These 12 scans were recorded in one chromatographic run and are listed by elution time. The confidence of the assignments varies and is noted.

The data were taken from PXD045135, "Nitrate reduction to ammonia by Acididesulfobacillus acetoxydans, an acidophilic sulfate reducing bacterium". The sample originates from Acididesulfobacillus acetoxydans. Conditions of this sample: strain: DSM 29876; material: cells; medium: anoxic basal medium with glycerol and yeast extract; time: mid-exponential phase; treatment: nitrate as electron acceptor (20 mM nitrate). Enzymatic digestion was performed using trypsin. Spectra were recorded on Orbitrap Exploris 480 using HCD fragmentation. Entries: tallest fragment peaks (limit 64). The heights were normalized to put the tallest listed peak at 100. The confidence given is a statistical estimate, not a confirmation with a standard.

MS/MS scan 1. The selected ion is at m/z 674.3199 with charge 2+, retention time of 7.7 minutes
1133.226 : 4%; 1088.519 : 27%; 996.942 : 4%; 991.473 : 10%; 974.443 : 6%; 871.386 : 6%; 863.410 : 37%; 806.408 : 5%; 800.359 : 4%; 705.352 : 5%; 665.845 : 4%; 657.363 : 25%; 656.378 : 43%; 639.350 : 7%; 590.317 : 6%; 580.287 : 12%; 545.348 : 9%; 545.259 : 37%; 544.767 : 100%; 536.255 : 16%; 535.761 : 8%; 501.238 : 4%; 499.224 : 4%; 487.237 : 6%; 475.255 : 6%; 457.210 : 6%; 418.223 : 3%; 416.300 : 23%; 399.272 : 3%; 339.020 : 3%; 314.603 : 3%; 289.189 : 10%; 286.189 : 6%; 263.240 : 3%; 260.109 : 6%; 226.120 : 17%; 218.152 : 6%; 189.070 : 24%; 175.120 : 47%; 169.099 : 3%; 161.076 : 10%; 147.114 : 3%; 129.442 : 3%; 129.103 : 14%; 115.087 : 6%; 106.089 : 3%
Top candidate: GMAPQGTDTAEAAK
P(correct): 0.99
Intensity explained: 55%; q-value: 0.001
Assignments:
m/z 147.114: y1 +K
m/z 218.152: y2 +A
m/z 289.189: y3 +A
m/z 418.223: y4 +E
m/z 590.317: y6 +TA
m/z 705.352: y7 +D
m/z 863.410: y9 +GT
m/z 991.473: y10 +Q
m/z 1088.519: y11 +P
m/z 544.767: y11 2+
m/z 580.287: y12 2+ +A
m/z 189.070: b2 +GM
m/z 260.109: b3 +A
m/z 129.103: y1-H2O
m/z 974.443: y10-NH3
m/z 487.237: y10-H2O 2+
m/z 535.761: y11-H2O 2+
m/z 536.255: y11-NH3 2+
m/z 161.076: a2
m/z 169.099: internal AP
m/z 226.120: internal PQ

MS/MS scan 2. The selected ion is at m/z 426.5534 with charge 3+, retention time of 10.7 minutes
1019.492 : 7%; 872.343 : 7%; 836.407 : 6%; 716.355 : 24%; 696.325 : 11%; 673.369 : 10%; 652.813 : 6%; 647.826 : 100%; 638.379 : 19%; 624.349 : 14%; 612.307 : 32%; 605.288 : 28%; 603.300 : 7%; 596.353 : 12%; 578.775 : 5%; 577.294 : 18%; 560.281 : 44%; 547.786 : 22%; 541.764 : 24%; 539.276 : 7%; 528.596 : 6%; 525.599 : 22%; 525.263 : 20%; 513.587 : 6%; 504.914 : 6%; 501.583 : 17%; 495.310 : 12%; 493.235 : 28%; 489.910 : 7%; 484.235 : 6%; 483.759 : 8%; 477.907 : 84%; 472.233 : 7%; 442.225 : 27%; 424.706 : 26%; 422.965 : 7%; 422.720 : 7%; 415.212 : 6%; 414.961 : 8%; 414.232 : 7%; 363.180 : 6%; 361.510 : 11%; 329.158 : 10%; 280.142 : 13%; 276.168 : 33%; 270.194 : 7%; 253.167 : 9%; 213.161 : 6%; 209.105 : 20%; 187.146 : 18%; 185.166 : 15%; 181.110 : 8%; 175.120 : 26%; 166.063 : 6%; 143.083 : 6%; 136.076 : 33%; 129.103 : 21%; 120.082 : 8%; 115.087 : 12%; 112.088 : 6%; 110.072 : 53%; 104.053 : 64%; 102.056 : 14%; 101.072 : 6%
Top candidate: RPGMYIGT(-h2o)TGSR
P(correct): 0.15
Other contenders: RPGMYIGTT(-h2o)GSR 0.15; RPGMYIGTTGS(-h2o)R 0.10
Too few site-determining ions to place the modification firmly.
Assignments for the first candidate:
m/z 175.120: y1 +R
m/z 560.281: y6
m/z 673.369: y7 +I
m/z 484.235: y9 2+ +MY
m/z 442.225: b4
m/z 605.288: b5 +Y
m/z 414.232: a4
m/z 577.294: a5
m/z 104.053: imm(M)
m/z 112.088: imm(R-NH3)
m/z 136.076: imm(Y)

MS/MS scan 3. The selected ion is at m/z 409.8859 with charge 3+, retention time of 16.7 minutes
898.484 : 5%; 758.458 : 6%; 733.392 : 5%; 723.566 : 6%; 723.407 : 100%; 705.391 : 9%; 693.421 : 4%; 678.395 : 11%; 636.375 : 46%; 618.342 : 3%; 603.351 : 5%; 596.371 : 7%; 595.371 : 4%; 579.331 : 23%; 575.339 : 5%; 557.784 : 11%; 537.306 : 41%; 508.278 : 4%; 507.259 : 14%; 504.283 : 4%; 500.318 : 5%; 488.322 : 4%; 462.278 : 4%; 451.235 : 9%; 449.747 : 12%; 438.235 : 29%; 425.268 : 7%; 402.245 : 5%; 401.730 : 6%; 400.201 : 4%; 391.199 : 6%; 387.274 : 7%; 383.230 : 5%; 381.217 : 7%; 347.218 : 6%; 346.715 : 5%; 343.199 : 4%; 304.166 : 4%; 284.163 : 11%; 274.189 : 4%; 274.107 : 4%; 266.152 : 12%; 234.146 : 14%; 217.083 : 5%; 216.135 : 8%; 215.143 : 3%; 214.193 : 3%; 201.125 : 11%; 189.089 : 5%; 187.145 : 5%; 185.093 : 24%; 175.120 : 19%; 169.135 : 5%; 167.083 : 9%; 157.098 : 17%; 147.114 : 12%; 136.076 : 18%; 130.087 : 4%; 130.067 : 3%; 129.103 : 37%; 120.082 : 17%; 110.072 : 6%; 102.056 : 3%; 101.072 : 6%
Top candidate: LTDGYVKFER
P(correct): 0.99
Intensity explained: 23%; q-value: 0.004
Assignments:
m/z 175.120: y1 +R
m/z 304.166: y2 +E
m/z 451.235: y3 +F
m/z 579.331: y4 +K
m/z 678.395: y5 +V
m/z 898.484: y7 +GY
m/z 449.747: y7 2+
m/z 507.259: y8 2+ +D
m/z 557.784: y9 2+ +T
m/z 215.143: b2 +LT
m/z 187.145: a2
m/z 274.107: internal TDG
m/z 504.283: internal VKFE
m/z 102.056: imm(E)
m/z 120.082: imm(F)
m/z 136.076: imm(Y)

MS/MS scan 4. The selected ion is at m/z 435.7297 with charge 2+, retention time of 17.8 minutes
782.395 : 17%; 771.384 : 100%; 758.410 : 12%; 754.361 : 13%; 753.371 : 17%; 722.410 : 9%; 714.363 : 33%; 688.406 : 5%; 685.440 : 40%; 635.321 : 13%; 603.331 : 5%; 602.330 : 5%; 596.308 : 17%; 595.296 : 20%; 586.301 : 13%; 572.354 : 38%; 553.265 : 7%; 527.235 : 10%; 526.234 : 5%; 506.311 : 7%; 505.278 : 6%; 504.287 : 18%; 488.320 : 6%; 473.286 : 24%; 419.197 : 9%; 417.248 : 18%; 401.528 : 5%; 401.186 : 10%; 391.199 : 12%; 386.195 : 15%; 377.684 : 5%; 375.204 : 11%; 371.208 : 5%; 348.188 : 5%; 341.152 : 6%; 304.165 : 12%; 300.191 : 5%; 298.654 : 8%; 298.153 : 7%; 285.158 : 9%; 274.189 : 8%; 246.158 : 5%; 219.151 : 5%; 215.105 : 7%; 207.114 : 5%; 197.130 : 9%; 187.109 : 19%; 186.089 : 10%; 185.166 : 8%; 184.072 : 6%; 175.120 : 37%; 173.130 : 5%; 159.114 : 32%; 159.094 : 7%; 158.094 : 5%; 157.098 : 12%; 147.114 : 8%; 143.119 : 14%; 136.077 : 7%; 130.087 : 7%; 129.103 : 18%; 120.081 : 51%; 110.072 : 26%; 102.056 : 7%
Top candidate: VGE(-h2o)WIER
P(correct): 0.90
Intensity explained: 35%; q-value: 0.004
Assignments:
m/z 175.120: y1 +R
m/z 304.165: y2 +E
m/z 417.248: y3 +I
m/z 603.331: y4 +W
m/z 714.363: y5 +E(-h2o)
m/z 771.384: y6 +G
m/z 386.195: y6 2+
m/z 157.098: b2 +VG
m/z 158.094: y1-NH3
m/z 586.301: y4-NH3
m/z 753.371: y6-H2O
m/z 754.361: y6-NH3
m/z 377.684: y6-NH3 2+
m/z 129.103: a2
m/z 102.056: imm(E)
m/z 159.094: imm(W)

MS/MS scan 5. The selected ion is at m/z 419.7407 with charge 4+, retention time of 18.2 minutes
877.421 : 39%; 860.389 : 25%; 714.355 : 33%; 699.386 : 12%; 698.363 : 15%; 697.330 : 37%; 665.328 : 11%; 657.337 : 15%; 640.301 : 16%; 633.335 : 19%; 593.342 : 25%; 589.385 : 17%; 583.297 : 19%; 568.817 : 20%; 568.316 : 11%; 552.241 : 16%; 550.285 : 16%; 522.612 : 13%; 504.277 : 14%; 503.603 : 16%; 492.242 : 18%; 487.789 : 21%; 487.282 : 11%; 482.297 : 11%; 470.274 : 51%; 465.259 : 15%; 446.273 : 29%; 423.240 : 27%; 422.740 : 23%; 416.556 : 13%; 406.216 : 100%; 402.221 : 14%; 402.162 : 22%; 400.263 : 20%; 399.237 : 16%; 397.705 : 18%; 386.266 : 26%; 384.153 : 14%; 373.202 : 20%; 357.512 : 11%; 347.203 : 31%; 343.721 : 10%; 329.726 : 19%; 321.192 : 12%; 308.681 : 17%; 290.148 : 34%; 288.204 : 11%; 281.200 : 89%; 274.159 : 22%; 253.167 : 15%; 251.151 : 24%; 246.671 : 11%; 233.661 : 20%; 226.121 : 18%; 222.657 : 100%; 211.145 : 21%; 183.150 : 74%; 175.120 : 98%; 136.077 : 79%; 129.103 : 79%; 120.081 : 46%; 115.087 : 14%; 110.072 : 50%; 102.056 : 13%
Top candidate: HIKPLPIYGGQS(-h2o)IDR
P(correct): 0.75
Other contenders: HIKPLPIYGGQSID(-h2o)R 0.10
Too few site-determining ions to place the modification firmly.
Assignments for the first candidate:
m/z 175.120: y1 +R
m/z 290.148: y2 +D
m/z 657.337: y6
m/z 714.355: y7 +G
m/z 877.421: y8 +Y
m/z 251.151: b2 +HI
m/z 589.385: b5 +KPL
m/z 343.721: b6 2+ +P
m/z 400.263: b7 2+ +I
m/z 640.301: y6-NH3
m/z 697.330: y7-NH3
m/z 860.389: y8-NH3
m/z 110.072: imm(H)
m/z 136.077: imm(Y)

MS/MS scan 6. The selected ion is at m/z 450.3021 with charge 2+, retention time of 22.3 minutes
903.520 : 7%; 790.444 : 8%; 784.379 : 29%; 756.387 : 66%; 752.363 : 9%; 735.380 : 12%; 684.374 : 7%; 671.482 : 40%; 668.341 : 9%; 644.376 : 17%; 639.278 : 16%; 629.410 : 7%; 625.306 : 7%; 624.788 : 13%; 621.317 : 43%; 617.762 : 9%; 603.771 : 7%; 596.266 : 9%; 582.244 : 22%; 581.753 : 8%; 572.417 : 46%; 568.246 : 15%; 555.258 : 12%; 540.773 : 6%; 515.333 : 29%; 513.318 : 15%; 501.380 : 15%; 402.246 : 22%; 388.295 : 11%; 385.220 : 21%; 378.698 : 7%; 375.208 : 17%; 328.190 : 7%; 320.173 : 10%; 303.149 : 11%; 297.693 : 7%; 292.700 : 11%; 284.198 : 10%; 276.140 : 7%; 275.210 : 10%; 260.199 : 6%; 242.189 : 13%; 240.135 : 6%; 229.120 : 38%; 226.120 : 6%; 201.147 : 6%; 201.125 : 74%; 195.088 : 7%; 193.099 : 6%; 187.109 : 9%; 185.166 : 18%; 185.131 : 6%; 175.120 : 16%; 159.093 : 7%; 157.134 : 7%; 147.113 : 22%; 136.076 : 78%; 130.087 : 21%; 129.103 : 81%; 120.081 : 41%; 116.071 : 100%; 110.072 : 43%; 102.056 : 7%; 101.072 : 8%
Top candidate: DLVAILKK
P(correct): 0.99
Intensity explained: 30%; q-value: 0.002
Assignments:
m/z 147.113: y1 +K
m/z 275.210: y2 +K
m/z 388.295: y3 +L
m/z 501.380: y4 +I
m/z 572.417: y5 +A
m/z 671.482: y6 +V
m/z 229.120: b2 +DL
m/z 328.190: b3 +V
m/z 129.103: y1-H2O
m/z 130.087: y1-NH3
m/z 201.125: a2
m/z 284.198: internal LVA

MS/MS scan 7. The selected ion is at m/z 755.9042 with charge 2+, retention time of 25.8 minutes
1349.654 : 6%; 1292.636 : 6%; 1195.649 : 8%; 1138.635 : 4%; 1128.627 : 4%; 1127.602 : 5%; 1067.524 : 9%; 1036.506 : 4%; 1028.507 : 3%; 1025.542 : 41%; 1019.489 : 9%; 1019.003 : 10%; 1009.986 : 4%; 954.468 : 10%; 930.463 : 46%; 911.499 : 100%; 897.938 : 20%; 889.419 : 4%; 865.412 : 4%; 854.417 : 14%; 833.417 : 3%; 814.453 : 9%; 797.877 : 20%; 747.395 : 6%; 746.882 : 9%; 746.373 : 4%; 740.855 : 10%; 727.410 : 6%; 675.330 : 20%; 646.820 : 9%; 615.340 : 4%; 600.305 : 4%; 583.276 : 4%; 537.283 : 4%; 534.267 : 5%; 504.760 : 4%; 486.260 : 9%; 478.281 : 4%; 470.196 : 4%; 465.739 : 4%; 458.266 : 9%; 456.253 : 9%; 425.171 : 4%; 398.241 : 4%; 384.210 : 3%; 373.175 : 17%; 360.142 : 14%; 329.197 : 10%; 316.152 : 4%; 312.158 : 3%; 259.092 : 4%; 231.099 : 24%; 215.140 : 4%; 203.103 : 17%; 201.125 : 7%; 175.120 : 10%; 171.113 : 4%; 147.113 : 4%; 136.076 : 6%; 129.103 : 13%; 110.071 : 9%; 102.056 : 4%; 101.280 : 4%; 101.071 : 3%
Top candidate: SDLGLNPSSD(-h2o)GVVIR
P(correct): 0.45
Other contenders: SDLGLNPSS(-h2o)DGVVIR 0.35
Too few site-determining ions to place the modification firmly.
Assignments for the first candidate:
m/z 175.120: y1 +R
m/z 727.410: y7
m/z 814.453: y8 +S
m/z 911.499: y9 +P
m/z 456.253: y9 2+
m/z 1025.542: y10 +N
m/z 1138.635: y11 +L
m/z 1195.649: y12 +G
m/z 316.152: b3 +SDL
m/z 373.175: b4 +G
m/z 486.260: b5 +L
m/z 600.305: b6 +N
m/z 504.760: y10-NH3 2+
m/z 583.276: b6-NH3
m/z 458.266: a5
m/z 747.395: precursor-NH3 2+
m/z 398.241: internal LGLN

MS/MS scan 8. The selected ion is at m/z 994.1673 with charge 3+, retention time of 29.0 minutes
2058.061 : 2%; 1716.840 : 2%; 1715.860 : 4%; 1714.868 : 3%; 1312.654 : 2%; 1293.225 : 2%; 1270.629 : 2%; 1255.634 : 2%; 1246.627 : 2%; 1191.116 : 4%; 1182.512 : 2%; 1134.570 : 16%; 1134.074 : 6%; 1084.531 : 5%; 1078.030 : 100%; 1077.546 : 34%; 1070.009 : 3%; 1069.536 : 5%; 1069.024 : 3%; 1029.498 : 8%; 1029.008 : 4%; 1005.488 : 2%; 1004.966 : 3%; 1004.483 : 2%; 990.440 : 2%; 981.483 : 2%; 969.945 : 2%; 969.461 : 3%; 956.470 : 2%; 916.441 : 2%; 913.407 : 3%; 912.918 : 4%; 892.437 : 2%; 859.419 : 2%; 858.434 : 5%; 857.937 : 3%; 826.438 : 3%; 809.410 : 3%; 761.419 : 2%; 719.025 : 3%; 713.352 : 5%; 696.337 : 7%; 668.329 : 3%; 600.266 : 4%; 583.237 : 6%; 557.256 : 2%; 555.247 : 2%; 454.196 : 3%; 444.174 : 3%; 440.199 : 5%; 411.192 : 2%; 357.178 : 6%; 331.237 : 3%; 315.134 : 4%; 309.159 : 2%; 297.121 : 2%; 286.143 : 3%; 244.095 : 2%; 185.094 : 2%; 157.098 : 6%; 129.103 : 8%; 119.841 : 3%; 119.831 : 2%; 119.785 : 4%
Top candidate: GVEANEILPPNMPGYKAN(deam)PAGYSYDLAK
P(correct): 0.70
Other contenders: GVEANEILPPN(deam)MPGYKANPAGYSYDLAK 0.15
Too few site-determining ions to place the modification firmly.
Assignments for the first candidate:
m/z 331.237: y3 +LAK
m/z 859.419: y7
m/z 916.441: y8 +G
m/z 1084.531: y10 +PA
m/z 1270.629: y12 +AN(deam)
m/z 1715.860: y16
m/z 858.434: y16 2+
m/z 1029.498: y19 2+ +PNM
m/z 1078.030: y20 2+ +P
m/z 1191.116: y22 2+ +IL
m/z 1255.634: y23 2+ +E
m/z 1312.654: y24 2+ +N
m/z 157.098: b2 +GV
m/z 286.143: b3 +E
m/z 357.178: b4 +A
m/z 600.266: b6 +NE
m/z 713.352: b7 +I
m/z 826.438: b8 +L
m/z 1134.570: b11 +PPN
m/z 969.461: y9-H2O
m/z 1182.512: y11-NH3
m/z 1069.024: y20-H2O 2+
m/z 1246.627: y23-H2O 2+
m/z 454.196: b5-NH3
m/z 583.237: b6-NH3
m/z 696.337: b7-NH3
m/z 809.410: b8-NH3
m/z 1134.074: b22-H2O 2+
m/z 129.103: a2
m/z 244.095: internal NE
m/z 297.121: internal EAN-H2O
m/z 309.159: internal PPN
m/z 315.134: internal EAN
m/z 440.199: internal PPNM
m/z 444.174: internal EANE

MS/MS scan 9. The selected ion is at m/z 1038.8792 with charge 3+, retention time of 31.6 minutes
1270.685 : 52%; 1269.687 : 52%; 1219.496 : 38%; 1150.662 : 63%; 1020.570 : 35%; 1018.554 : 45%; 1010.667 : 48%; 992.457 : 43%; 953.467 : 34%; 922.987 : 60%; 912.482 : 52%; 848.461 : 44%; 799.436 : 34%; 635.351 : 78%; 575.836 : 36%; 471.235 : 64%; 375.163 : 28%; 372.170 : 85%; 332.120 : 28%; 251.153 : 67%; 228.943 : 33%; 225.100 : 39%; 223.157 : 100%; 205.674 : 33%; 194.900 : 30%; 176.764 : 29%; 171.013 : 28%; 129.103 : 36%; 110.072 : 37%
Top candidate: HILEITPHSQLPETVQTGNPQFAELWK at M+1
P(correct): 0.50
Other contenders: HILEITPHSQLPETVQTGN(deam)PQFAELWK 0.05
Either deamidation, or the instrument picked a heavier isotope.
Assignments for the first candidate:
m/z 1018.554: y8
m/z 251.153: b2 +HI
m/z 1269.687: b11
m/z 635.351: b11 2+
m/z 848.461: b15 2+
m/z 912.482: b16 2+ +Q
m/z 129.103: y1-H2O
m/z 223.157: a2
m/z 110.072: imm(H)
m/z 1270.685: b11 isotope

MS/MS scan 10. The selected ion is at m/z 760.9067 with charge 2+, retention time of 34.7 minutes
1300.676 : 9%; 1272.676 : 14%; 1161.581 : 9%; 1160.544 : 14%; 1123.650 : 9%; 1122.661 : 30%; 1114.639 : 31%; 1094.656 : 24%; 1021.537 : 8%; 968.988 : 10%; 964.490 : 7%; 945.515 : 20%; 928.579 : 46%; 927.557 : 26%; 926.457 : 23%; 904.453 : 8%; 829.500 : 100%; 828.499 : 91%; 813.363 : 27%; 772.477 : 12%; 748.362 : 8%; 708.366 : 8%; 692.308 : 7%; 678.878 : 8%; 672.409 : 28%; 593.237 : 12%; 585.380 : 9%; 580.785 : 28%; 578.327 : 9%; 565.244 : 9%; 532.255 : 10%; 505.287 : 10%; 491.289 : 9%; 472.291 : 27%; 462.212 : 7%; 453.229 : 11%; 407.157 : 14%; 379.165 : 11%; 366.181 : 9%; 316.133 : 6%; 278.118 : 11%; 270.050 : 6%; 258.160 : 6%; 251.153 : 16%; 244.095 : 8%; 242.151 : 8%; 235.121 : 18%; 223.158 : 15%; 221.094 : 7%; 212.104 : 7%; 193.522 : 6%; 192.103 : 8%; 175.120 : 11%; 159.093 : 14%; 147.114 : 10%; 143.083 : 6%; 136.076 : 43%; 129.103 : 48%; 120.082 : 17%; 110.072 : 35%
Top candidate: YGGEWVGVSLPSLR at M+1
P(correct): 0.99
Intensity explained: 41%; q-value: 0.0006
Assignments:
m/z 175.120: y1 +R
m/z 472.291: y4 +PSL
m/z 585.380: y5 +L
m/z 672.409: y6 +S
m/z 828.499: y8 +GV
m/z 927.557: y9 +V
m/z 678.878: y13 2+
m/z 221.094: b2 +YG
m/z 278.118: b3 +G
m/z 407.157: b4 +E
m/z 593.237: b5 +W
m/z 692.308: b6 +V
m/z 379.165: a4
m/z 565.244: a5
m/z 244.095: internal GGE
m/z 136.076: imm(Y)
m/z 159.093: imm(W)
m/z 829.500: y8 isotope

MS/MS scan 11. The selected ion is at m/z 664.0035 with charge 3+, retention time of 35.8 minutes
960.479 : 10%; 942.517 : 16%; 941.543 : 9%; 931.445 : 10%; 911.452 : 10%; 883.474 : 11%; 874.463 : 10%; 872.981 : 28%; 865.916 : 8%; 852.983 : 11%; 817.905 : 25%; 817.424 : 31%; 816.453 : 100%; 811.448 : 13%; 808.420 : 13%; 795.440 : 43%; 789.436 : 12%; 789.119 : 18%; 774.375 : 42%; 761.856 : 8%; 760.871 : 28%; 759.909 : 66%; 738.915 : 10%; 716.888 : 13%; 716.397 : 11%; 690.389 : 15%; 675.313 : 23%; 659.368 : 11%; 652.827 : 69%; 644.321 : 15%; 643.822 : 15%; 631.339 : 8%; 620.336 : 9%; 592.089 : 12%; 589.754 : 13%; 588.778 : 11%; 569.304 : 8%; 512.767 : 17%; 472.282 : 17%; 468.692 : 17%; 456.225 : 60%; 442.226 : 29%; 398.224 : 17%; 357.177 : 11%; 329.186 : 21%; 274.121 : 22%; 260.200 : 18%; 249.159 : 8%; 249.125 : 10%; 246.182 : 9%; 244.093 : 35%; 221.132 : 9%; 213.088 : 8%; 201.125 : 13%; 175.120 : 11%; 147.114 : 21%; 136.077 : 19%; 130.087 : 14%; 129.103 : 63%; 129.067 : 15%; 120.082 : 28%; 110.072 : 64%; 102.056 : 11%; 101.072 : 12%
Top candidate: AGDIITDPDIEILNPDLK and a potassium ion in place of a proton (+37.956 Da), position not fixed by the fragments
P(correct): 0.90
Assignments:
m/z 147.114: y1 +K
m/z 260.200: y2 +L
m/z 472.282: y4 +PD
m/z 941.543: y8
m/z 652.827: y11 2+ +PD(k)I
m/z 760.871: y13 2+ +TD
m/z 817.424: y14 2+ +I
m/z 931.445: y16 2+ +DI
m/z 129.067: b2 +AG
m/z 244.093: b3 +D
m/z 357.177: b4 +I
m/z 129.103: y1-H2O
m/z 130.087: y1-NH3
m/z 569.304: y5-NH3
m/z 643.822: y11-H2O 2+
m/z 644.321: y11-NH3 2+
m/z 808.420: y14-H2O 2+
m/z 101.072: a2
m/z 329.186: a4
m/z 102.056: imm(E)

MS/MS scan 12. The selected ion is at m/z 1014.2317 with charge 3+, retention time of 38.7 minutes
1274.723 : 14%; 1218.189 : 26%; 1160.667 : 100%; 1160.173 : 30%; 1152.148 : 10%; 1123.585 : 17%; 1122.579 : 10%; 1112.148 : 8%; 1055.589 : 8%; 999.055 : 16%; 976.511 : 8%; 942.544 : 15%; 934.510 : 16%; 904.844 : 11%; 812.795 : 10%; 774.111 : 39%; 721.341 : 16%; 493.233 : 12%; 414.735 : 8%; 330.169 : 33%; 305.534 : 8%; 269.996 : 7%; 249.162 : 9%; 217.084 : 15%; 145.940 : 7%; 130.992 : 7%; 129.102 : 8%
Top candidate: none found